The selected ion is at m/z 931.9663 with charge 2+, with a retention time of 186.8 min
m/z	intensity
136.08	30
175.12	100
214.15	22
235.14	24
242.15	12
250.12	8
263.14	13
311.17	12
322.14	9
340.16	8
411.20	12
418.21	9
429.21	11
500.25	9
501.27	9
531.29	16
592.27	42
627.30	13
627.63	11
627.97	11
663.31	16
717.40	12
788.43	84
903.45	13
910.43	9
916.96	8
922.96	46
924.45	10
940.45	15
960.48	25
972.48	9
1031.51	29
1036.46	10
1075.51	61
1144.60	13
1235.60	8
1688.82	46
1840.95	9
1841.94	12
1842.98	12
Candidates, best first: no reliable match

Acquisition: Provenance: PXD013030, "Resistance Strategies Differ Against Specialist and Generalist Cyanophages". The sample: organism: Synechococcus; treatment: cyanophage infection. Digest: trypsin. Fragmentation: HCD; instrument: Q Exactive.